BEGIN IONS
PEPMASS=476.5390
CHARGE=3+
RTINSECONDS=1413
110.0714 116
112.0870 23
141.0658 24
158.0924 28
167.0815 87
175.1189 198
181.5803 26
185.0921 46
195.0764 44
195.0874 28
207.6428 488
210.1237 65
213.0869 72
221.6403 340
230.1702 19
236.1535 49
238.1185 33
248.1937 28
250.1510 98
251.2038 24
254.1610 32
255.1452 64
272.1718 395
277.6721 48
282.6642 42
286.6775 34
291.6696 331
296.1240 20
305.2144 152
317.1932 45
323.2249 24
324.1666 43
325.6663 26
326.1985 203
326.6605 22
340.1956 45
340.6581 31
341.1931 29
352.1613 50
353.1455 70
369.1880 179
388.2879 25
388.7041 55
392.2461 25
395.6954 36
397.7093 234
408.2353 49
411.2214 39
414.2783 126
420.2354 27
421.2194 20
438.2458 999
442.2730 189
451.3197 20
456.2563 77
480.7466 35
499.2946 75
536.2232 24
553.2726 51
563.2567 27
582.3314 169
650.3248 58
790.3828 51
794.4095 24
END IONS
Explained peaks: 175.12 is y1, 272.17 is y2, 536.22 is y4, 442.27 is b1, 221.64 is b1 2+, 499.29 is b2, 250.15 is b2 2+, 340.66 is b3 2+, 158.09 is y1-NH3, 254.16 is y2-H2O, 255.15 is y2-NH3, 341.19 is y3-H3PO4, 438.25 is y4-H3PO4, 553.27 is y5-H3PO4, 650.32 is y6-H3PO4, 325.67 is y6-H3PO4 2+, 582.33 is b3-H3PO4, 291.67 is b3-H3PO4 2+, 340.20 is b4-H3PO4 2+, 794.41 is b5-H3PO4, 397.71 is b5-H3PO4 2+, 414.28 is a1, 185.09 is int. PD-CO, 213.09 is int. PD, 110.07 is H immonium, 112.09 is R-NH3 immonium, 305.21 is intact tag
Plausible peptides:
1. [TMTpro]-HGT[Phospho]PDPS[Phospho]PR (prob. 99%)
Modified residues: a TMTpro tag on the N-terminus, phosphorylation on T3 and phosphorylation on S7
Formula: C48[13C]7H89N15[15N]2O23P2
Monoisotopic mass: 1426.5968 Da
Protein: BUD13 homolog (BUD13, Q9BRD0)
Measured neutral mass: 1426.595 Da
Residues the ladder does not order: P4-D5, P6-S7

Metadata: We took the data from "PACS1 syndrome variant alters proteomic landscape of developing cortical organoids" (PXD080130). Taxonomy: Homo sapiens. Proteins were cut into peptides with trypsin. Tandem mass spectra were obtained on Orbitrap Fusion Lumos by means of HCD fragmentation.